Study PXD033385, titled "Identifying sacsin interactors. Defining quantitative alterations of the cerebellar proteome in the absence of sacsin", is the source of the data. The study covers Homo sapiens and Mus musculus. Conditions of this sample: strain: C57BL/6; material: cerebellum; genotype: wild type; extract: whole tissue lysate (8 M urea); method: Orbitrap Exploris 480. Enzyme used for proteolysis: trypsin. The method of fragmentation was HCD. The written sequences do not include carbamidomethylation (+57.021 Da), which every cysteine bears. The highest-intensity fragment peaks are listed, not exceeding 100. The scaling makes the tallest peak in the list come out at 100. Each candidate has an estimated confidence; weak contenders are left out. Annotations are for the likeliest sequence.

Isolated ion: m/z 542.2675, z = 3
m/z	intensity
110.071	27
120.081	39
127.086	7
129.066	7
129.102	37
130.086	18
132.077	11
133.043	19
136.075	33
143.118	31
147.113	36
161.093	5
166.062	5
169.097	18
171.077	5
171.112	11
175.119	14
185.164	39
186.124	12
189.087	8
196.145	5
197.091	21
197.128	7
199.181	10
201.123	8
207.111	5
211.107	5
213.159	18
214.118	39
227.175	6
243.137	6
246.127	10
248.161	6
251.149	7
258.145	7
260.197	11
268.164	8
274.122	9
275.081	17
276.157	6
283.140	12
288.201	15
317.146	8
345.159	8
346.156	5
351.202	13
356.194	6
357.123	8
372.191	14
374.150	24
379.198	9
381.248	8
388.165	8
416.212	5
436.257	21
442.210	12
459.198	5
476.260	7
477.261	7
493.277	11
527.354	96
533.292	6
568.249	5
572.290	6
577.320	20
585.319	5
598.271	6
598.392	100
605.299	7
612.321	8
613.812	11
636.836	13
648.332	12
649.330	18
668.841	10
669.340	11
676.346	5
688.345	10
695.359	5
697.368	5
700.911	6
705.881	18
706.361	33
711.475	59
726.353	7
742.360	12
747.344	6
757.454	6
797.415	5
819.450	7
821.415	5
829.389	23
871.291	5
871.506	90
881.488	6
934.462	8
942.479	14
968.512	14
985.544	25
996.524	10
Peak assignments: 129.102 (y1-18) | 130.086 (y1-17) | 147.113 (y1) | 161.093 (a2) | 171.077 (b2-18) | 189.087 (b2) | 258.145 (y2-18) | 276.157 (y2) | 317.146 (b3) | 416.212 (b4) | 577.320 (y5) | 605.299 (y11(2+)) | 688.345 (y6-18) | 706.361 (y6) | 819.450 (y7) | 934.462 (y8)
First choice: TSQVTSSDLESTLEK (prob. 90%)
Modifications: none; Molecular formula: C66H113N17O30; Calculated monoisotopic mass: 1623.7839 Da; Intensity explained: 14%; Cleavages seen: 9 of 14; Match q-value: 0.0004; Observed mass: 1623.781 Da